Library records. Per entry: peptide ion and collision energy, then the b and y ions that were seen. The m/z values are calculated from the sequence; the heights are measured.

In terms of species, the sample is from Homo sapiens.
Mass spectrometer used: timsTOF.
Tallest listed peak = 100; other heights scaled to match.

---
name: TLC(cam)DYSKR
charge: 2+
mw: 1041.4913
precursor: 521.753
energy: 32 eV
mz_array: [390.246, 553.309, 653.260, 668.336, 828.367, 941.451]
intensity_array: [50, 34, 60, 35, 100, 10]
ion: ["y3", "y4", "b5", "y5", "y6", "y7"]

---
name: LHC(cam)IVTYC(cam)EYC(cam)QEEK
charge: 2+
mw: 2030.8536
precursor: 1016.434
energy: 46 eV
mz_array: [411.181, 524.265, 533.257, 623.333, 693.287, 724.381, 856.351, 1145.424]
intensity_array: [59, 74, 72, 56, 100, 23, 30, 60]
ion: ["b3", "b4", "y4", "b5", "y5", "b6", "y6", "y8"]

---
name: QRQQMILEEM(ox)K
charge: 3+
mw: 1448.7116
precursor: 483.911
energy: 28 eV
mz_array: [285.167, 333.162, 336.666, 393.208, 552.233, 652.310, 665.317, 672.325, 778.401, 785.409]
intensity_array: [61, 53, 61, 48, 34, 56, 100, 57, 38, 12]
ion: ["b2", "y5++", "b5++", "b6++", "y4", "b10++", "y5", "b5", "y6", "b6"]